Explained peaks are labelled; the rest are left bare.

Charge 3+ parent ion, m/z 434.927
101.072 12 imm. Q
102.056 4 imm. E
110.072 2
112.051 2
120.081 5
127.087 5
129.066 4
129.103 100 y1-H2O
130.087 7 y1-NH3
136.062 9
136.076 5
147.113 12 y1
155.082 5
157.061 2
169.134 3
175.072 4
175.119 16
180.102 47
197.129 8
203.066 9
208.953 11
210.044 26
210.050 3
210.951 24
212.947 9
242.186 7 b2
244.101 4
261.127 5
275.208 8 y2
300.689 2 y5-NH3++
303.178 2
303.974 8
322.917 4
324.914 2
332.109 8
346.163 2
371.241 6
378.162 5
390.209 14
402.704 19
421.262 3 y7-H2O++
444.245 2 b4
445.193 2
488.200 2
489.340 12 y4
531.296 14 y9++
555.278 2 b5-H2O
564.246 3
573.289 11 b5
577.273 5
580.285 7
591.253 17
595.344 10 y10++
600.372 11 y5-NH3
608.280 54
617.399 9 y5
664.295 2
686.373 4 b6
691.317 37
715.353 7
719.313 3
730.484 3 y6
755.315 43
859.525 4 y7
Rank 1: LKSDELQTIKK (0.99)
PTMs: none; Elemental formula: C57H103N15O19; Intensity explained: 34%; Protein match: RNA-binding Raly-like protein (Ralyl, Q8BTF8); Location: 193-203; Protein's organism: Mus musculus; Observed mass: 1301.759 Da; Order not shown by the fragments: S3-D4, T8-I9

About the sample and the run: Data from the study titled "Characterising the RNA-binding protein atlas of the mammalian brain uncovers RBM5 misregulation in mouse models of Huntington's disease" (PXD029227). The sample originates from Mus musculus. Recorded for this sample: material: brain hemisphere dissociated cells; genotype: wild type (R6/2 littermate); treatment: UV cross-linked (254 nm); extract: oligo(dT) pull-down of RNA-bound peptides; method: Q Exactive HF, C18 nanoLC, DDA. Digestion protease: trypsin. Tandem mass spectra were obtained by HCD.